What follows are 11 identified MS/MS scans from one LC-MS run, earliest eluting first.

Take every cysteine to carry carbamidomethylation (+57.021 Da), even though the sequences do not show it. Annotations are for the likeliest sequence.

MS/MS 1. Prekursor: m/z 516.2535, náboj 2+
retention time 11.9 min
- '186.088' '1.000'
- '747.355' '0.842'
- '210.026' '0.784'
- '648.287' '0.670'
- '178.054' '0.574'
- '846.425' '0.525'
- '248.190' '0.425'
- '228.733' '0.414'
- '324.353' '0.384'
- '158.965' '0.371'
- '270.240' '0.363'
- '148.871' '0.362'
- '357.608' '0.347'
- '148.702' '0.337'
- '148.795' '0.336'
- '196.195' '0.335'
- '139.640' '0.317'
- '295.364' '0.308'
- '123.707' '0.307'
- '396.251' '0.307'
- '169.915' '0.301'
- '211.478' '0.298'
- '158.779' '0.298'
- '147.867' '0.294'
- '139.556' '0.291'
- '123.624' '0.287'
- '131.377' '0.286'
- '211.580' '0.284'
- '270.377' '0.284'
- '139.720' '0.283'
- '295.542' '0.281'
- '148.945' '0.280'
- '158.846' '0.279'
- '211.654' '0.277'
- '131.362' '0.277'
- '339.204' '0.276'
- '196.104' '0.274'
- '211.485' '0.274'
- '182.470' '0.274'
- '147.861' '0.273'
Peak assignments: 648.287 y5; 747.355 y6; 846.425 y7; 186.088 b2
Sequence: ANVVEQDEK
Confidence in the match: fairly confident, 90%
Runners-up: -

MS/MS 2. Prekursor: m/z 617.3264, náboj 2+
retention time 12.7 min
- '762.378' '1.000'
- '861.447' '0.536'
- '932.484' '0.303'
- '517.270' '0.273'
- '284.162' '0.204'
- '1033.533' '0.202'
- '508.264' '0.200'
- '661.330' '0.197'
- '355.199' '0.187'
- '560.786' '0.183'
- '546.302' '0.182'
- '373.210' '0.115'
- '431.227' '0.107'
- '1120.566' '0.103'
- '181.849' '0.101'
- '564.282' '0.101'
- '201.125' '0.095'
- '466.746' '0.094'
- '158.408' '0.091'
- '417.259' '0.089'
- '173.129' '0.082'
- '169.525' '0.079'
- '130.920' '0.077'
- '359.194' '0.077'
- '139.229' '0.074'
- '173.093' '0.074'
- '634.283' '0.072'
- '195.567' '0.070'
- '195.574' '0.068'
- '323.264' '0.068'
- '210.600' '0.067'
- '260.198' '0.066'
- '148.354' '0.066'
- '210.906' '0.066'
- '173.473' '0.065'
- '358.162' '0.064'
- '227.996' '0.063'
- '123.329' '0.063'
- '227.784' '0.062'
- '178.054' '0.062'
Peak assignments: 417.259 y3; 546.302 y4; 661.330 y5; 762.378 y6; 861.447 y7; 431.227 y7²⁺; 932.484 y8; 466.746 y8²⁺; 1033.533 y9; 517.270 y9²⁺; 1120.566 y10; 560.786 y10²⁺; 201.125 b2; 373.210 b4; 508.264 y9-H2O²⁺; 284.162 b3-H2O; 355.199 b4-H2O; 173.129 a2; 173.093 internal-TA; 359.194 internal-STAV
Sequence: LSTAVTDENRK
Confidence in the match: confident, 99%
Runners-up: -

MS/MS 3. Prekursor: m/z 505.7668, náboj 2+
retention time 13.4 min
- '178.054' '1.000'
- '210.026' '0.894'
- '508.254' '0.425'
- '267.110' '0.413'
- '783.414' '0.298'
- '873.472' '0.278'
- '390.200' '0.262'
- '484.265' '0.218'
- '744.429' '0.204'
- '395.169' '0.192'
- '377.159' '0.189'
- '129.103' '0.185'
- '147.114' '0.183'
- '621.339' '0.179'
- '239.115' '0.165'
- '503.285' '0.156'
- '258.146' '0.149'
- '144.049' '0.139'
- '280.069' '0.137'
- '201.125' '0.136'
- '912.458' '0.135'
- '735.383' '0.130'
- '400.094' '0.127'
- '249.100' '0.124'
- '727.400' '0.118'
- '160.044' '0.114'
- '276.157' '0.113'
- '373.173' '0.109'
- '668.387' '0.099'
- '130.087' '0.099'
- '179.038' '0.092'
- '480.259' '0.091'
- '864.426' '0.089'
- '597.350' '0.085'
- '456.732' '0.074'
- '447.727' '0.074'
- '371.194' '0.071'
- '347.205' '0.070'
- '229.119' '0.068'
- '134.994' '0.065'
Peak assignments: 147.114 y1; 276.157 y2; 390.200 y3; 503.285 y4; 744.429 y6; 873.472 y7; 267.110 b2; 395.169 b3; 508.254 b4; 621.339 b5; 735.383 b6; 864.426 b7; 129.103 y1-H2O; 130.087 y1-NH3; 258.146 y2-H2O; 373.173 y3-NH3; 727.400 y6-NH3; 249.100 b2-H2O; 377.159 b3-H2O; 239.115 a2; 480.259 a4; 371.194 internal-EQI
Sequence: HEQIINEK
Confidence in the match: confident, 99%
Runners-up: -
Likely co-fragmented peptide: VEDALHATR, 2+, precursor 506.26. Ions: 229.119 b2; 347.205 y3; 484.265 y4; 597.350 y5; 668.387 y6; 783.414 y7; 912.458 y8

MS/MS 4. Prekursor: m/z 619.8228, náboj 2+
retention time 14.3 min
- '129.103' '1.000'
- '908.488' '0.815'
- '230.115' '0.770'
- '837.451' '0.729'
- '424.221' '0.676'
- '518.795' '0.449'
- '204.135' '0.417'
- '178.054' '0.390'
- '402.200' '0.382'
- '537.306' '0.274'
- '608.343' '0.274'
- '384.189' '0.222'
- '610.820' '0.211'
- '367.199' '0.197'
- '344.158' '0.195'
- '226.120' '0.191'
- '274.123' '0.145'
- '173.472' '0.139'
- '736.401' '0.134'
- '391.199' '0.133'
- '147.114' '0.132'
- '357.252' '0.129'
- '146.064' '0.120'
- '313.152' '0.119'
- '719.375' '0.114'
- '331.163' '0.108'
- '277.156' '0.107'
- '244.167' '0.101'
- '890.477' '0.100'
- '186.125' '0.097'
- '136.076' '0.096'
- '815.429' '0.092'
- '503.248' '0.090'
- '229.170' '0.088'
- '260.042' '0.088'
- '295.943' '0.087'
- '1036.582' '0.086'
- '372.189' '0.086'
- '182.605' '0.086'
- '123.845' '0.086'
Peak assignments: 147.114 y1; 204.135 y2; 367.199 y3; 424.221 y4; 537.306 y5; 608.343 y6; 736.401 y7; 837.451 y8; 908.488 y9; 1036.582 y10; 518.795 y10²⁺; 331.163 b3; 402.200 b4; 503.248 b5; 815.429 b8; 129.103 y1-H2O; 186.125 y2-H2O; 719.375 y7-NH3; 890.477 y9-H2O; 313.152 b3-H2O; 384.189 b4-H2O; 610.820 precursor-H2O²⁺; 230.115 internal-TQ; 372.189 internal-ATQA; 391.199 internal-IGYG; 136.076 Imm-Y
Sequence: SDKATQAIGYGK
Confidence in the match: confident, 99%
Runners-up: -

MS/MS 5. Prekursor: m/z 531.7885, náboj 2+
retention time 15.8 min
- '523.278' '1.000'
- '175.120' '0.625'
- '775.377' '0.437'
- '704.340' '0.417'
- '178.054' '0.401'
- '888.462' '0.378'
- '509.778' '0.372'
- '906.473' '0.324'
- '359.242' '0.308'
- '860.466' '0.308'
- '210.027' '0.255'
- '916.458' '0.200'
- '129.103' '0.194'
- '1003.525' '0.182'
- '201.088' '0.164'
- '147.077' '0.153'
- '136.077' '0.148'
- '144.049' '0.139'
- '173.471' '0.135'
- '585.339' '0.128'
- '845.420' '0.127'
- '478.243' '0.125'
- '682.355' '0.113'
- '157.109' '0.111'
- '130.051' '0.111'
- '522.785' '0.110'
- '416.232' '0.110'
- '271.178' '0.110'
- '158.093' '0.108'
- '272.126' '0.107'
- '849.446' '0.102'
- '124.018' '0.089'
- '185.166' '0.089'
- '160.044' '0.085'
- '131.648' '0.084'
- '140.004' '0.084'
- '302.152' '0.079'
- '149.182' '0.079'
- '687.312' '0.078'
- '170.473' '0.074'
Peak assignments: 175.120 y1; 359.242 y3; 585.339 y5; 849.446 y7; 906.473 y8; 478.243 b4; 704.340 b6; 775.377 b7; 888.462 b8; 157.109 y1-H2O; 158.093 y1-NH3; 271.178 y2-NH3; 687.312 b6-NH3; 860.466 a8; 522.785 precursor-H2O²⁺; 523.278 precursor-NH3²⁺; 201.088 internal-EA; 136.077 Imm-Y
Sequence: RGYTPEAIR
Confidence in the match: confident, 99%
Runners-up: -

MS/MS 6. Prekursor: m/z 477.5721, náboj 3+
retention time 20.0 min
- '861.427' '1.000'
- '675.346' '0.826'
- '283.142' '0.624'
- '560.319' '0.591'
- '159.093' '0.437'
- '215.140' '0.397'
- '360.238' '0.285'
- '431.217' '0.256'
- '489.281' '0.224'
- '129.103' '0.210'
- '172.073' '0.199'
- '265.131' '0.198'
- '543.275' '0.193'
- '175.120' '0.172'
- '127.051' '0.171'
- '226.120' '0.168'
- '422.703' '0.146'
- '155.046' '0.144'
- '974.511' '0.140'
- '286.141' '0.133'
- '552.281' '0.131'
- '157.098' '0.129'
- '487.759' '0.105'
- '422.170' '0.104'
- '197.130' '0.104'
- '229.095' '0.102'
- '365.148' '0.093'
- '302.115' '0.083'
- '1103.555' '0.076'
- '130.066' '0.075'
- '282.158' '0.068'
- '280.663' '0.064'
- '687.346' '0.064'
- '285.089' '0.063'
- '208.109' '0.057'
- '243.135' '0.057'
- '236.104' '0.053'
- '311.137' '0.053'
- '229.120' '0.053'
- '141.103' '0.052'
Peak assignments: 175.120 y1; 360.238 y3; 489.281 y4; 560.319 y5; 280.663 y5²⁺; 675.346 y6; 861.427 y7; 431.217 y7²⁺; 974.511 y8; 487.759 y8²⁺; 1103.555 y9; 552.281 y9²⁺; 687.346 y12²⁺; 172.073 b2; 229.095 b3; 422.703 y7-NH3²⁺; 543.275 y9-H2O²⁺; 155.046 b2-NH3; 311.137 b4-NH3; 129.103 internal-GV-CO; 157.098 internal-GV; 215.140 internal-EI-CO; 229.120 internal-VE; 243.135 internal-EI; 286.141 internal-GVE; 302.115 internal-WD; 159.093 Imm-W
Sequence: GNGVEIWDAEGKR
Confidence in the match: confident, 99%
Runners-up: -

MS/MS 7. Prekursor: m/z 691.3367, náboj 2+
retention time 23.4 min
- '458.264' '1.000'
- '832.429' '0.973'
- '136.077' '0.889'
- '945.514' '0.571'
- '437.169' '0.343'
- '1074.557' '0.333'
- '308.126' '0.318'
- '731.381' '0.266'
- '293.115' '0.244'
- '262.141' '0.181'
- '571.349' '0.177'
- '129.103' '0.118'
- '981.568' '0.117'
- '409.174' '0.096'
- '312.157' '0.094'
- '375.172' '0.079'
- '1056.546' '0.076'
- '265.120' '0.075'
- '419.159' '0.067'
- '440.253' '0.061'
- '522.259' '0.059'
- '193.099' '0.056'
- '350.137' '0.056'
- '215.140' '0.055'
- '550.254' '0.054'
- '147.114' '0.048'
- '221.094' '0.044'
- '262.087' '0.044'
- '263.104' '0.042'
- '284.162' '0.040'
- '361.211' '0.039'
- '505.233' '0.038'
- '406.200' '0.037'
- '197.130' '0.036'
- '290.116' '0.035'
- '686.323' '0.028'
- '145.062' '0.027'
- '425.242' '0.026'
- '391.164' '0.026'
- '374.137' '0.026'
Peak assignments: 147.114 y1; 262.141 y2; 361.211 y3; 458.264 y4; 571.349 y5; 731.381 y6; 832.429 y7; 945.514 y8; 1074.557 y9; 145.062 b2; 308.126 b3; 437.169 b4; 550.254 b5; 129.103 y1-H2O; 440.253 y4-H2O; 1056.546 y9-H2O; 290.116 b3-H2O; 419.159 b4-H2O; 409.174 a4; 522.259 a5; 193.099 internal-GY-CO; 197.130 internal-PV; 215.140 internal-IT; 221.094 internal-GY; 262.087 internal-TC; 265.120 internal-YE-CO; 293.115 internal-YE; 312.157 internal-PVD; 350.137 internal-GYE; 375.172 internal-ITC; 406.200 internal-YEI; 425.242 internal-LPVD; 136.077 Imm-Y
Sequence: SGYEITCLPVDK
Confidence in the match: confident, 99%
Runners-up: -

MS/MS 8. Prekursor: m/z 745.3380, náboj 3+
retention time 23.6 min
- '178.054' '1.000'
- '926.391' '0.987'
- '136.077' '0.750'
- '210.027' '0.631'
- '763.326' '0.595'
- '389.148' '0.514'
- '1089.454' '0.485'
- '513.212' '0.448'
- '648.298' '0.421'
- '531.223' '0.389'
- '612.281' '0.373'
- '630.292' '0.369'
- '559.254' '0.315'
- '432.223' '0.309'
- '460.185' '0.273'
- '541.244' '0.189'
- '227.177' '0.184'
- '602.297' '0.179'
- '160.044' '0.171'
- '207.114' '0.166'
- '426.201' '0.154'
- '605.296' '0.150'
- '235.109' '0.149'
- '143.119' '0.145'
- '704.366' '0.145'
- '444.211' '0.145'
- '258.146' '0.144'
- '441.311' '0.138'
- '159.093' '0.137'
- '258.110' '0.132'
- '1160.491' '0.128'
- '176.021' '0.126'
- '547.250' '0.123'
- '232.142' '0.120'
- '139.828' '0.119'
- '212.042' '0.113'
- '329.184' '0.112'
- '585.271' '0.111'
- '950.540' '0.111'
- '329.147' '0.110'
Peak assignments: 232.142 y2; 432.223 y4; 547.250 y5; 648.298 y6; 763.326 y7; 926.391 y8; 1089.454 y9; 1160.491 y10; 235.109 b2; 605.296 b5; 704.366 b6; 630.292 y6-H2O; 207.114 a2; 258.110 internal-EQ; 329.147 internal-AEQ; 136.077 Imm-Y
Sequence: YAEQLVAQGNAYYDTDAEGR
Confidence in the match: confident, 99%
Runners-up: -

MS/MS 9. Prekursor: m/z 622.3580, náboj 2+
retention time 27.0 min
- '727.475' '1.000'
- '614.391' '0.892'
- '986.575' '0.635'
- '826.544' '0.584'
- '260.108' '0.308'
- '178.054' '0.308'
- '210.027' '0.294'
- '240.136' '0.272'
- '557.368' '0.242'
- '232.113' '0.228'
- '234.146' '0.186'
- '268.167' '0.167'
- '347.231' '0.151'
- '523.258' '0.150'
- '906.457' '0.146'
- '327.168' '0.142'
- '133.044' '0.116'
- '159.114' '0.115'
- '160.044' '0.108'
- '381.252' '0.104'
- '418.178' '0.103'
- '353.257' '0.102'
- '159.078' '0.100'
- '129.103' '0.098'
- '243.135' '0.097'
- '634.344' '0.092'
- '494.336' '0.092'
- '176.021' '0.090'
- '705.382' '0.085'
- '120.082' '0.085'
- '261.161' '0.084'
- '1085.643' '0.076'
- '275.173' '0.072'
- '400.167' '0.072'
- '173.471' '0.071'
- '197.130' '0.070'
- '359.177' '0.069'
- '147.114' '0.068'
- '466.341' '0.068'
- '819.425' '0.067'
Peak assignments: 147.114 y1; 234.146 y2; 347.231 y3; 557.368 y5; 614.391 y6; 727.475 y7; 826.544 y8; 986.575 y9; 1085.643 y10; 159.078 b2; 418.178 b4; 129.103 y1-H2O; 240.136 b3-H2O; 400.167 b4-H2O; 232.113 internal-VC-CO; 260.108 internal-VC; 268.167 internal-LGP; 359.177 internal-VCV; 381.252 internal-LGPL; 133.044 Imm-C(cam)
Sequence: ASVCVLGPLLSK
Confidence in the match: confident, 99%
Runners-up: -

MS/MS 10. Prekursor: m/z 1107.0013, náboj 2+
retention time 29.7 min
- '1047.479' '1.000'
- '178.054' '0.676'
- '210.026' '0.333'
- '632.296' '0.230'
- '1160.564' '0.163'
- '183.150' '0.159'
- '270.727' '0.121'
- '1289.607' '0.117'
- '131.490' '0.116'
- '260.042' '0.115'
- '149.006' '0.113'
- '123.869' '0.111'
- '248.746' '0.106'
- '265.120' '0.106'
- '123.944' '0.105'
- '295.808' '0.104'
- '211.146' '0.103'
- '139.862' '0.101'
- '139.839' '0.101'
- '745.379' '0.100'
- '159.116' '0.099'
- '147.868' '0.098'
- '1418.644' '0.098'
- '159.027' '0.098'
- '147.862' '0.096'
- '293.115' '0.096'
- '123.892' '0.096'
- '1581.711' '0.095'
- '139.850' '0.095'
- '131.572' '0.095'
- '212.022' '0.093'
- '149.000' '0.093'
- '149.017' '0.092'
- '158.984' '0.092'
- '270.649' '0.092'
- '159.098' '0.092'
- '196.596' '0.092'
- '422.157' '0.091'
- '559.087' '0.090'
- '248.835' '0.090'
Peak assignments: 1047.479 y9; 1160.564 y10; 1289.607 y11; 1418.644 y12; 1581.711 y13; 293.115 b2; 422.157 b3; 632.296 b5; 265.120 a2; 745.379 internal-PIYEEL
Sequence: EYEPIYEELPGWQEDTSK
Confidence in the match: fairly confident, 90%
Runners-up: -

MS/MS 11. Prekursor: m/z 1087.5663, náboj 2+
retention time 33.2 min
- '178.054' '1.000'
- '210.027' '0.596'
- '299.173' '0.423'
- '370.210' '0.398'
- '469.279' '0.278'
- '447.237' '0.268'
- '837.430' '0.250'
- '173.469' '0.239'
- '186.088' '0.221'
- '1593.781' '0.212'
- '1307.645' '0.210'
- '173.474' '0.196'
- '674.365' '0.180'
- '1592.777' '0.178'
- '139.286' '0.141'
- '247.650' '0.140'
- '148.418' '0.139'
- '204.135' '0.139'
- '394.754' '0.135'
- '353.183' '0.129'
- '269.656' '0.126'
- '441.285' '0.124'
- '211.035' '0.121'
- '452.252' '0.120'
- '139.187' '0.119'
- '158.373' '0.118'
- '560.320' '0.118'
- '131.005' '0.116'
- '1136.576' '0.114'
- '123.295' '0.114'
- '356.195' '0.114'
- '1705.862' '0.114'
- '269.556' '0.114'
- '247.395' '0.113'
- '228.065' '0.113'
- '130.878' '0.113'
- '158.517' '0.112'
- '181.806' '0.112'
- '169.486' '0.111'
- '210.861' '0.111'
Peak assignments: 204.135 y2; 447.237 y4; 560.320 y5; 674.365 y6; 837.430 y7; 1136.576 y10; 1307.645 y12; 1592.777 y15; 1705.862 y16; 186.088 b2; 299.173 b3; 370.210 b4; 469.279 b5; 353.183 b4-NH3; 452.252 b5-NH3; 441.285 a5; 1593.781 y15 M+1
Sequence: ANIAVLGDIGNGEIYNLGWGK
Confidence in the match: confident, 99%
Runners-up: -

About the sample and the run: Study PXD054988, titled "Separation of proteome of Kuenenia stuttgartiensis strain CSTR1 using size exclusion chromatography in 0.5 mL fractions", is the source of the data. Species sampled: Candidatus Kuenenia stuttgartensis. The sample: run type: fraction series; strain: CSTR1; material: cell extract; extract: size exclusion fraction F17 (0.5 mL); fraction: F17. The digestion used trypsin. Mass spectrometer Orbitrap Fusion, fragmentation HCD.